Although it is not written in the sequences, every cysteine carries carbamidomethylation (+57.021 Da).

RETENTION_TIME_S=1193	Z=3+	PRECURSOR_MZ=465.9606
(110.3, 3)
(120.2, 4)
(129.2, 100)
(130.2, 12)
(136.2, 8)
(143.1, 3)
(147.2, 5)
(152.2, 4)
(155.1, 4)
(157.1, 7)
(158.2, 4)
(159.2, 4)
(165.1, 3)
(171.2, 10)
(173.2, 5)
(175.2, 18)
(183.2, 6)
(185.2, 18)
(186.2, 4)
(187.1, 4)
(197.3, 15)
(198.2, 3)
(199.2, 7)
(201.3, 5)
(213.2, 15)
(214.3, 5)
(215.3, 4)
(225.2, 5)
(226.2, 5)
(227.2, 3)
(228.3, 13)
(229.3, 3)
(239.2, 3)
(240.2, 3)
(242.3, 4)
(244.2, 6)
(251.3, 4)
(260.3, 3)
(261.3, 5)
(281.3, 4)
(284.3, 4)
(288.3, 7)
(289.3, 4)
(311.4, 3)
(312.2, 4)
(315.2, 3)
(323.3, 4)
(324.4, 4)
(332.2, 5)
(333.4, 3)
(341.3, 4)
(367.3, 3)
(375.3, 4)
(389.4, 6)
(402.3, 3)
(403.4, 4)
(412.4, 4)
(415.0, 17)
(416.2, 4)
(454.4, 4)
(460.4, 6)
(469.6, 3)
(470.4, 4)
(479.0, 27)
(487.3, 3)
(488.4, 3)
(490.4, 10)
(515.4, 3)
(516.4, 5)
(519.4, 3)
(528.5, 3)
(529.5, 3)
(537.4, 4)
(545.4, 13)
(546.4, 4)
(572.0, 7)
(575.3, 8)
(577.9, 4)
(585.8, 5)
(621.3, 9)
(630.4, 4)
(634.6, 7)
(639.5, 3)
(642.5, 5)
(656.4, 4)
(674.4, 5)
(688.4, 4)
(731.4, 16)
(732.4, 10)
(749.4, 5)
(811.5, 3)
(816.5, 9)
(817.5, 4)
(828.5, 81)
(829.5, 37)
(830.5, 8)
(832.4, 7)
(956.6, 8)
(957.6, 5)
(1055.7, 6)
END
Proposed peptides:
1. QVLDVAAVLKALR [85%]
2. QVLVDAAVLKALR [5%]
Modified residues: none
Molecular formula: C63H114N18O17
Precursor mass error: -0.7 ppm
Matched intensity: 7%
What each peak is under the best match: 171.2 b3^2+ or y3-H2O^2+; 175.2 y1; 228.3 b2; 288.3 y2; 487.3 y4; 1055.7 y10

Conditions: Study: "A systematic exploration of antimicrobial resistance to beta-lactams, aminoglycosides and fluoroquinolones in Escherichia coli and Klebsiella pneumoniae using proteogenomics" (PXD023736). Taxon: Escherichia coli. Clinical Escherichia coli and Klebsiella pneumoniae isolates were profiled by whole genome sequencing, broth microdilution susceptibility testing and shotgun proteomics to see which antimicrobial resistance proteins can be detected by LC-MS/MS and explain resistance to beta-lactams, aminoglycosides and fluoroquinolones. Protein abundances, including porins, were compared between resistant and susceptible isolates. Recorded for this sample: material: cell pellet; medium: Mueller-Hinton II broth; time: overnight culture. Digested with trypsin. Spectra from Orbitrap Fusion Lumos, fragmentation method HCD. Fragment m/z values are accurate only to about 0.5.